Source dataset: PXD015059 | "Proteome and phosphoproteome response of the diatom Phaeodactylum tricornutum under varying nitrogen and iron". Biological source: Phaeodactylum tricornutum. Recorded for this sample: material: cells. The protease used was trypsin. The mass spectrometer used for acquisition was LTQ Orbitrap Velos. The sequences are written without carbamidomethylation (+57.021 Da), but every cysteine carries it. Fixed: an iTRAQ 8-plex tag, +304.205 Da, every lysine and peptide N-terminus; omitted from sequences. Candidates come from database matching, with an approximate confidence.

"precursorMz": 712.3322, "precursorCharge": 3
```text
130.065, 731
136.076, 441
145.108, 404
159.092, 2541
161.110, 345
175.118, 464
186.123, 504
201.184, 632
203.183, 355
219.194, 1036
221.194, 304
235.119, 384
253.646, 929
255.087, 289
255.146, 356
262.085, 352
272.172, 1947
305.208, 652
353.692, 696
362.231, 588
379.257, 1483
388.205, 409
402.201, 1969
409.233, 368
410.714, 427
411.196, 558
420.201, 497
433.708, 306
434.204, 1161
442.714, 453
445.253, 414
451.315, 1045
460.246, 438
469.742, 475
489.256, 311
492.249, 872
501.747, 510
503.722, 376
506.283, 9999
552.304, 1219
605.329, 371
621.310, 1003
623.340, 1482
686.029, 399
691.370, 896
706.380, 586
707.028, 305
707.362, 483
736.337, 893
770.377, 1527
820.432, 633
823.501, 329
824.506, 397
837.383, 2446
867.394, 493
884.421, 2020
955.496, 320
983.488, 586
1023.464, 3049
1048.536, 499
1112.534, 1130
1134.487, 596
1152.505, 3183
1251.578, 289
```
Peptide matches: {"GW[Trp->Kynurenin]AM[Oxidation]NVEWTDDPHPR": "90%"}
Theoretical neutral mass: 2133.9845 Da | Error: -4.5 ppm | Explained intensity: 66% | Protein: Multifunctional fusion protein (rbcS, Q9TK51) | Location: 30-44 | Protein's organism: Phaeodactylum tricornutum | Residues the ladder does not order: none
Fragment assignments:
```text
130.065, 731 unknown
136.076, 441 unknown
145.108, 404 unknown
159.092, 2541 immonium W
161.110, 345 unknown
175.118, 464 y(1)
186.123, 504 unknown
201.184, 632 unknown
203.183, 355 unknown
219.194, 1036 unknown
221.194, 304 unknown
235.119, 384 int(PH)
253.646, 929 y(4)++
255.087, 289 unknown
255.146, 356 y(2)-NH3
262.085, 352 int(M[Oxidation]N)
272.172, 1947 y(2)
305.208, 652 unknown
353.692, 696 unknown
362.231, 588 b(1)
379.257, 1483 unknown
388.205, 409 unknown
402.201, 1969 unknown
409.233, 368 y(3)
410.714, 427 unknown
411.196, 558 unknown
420.201, 497 unknown
433.708, 306 unknown
434.204, 1161 unknown
442.714, 453 unknown
445.253, 414 unknown
451.315, 1045 unknown
460.246, 438 unknown
469.742, 475 unknown
489.256, 311 y(4)-NH3
492.249, 872 unknown
501.747, 510 unknown
503.722, 376 y(8)-NH3++
506.283, 9999 y(4)
552.304, 1219 b(2)
605.329, 371 b(3)-H2O
621.310, 1003 y(5)
623.340, 1482 b(3)
686.029, 399 unknown
691.370, 896 unknown
706.380, 586 b(4)-CH4SO
707.028, 305 unknown
707.362, 483 unknown
736.337, 893 y(6)
770.377, 1527 b(4)
820.432, 633 unknown
823.501, 329 unknown
824.506, 397 unknown
837.383, 2446 y(7)
867.394, 493 b(5)-NH3
884.421, 2020 b(5)
955.496, 320 a(6)
983.488, 586 b(6)
1023.464, 3049 y(8)
1048.536, 499 b(7)-CH4SO
1112.534, 1130 b(7)
1134.487, 596 y(9)-H2O
1152.505, 3183 y(9)
1251.578, 289 y(10)
```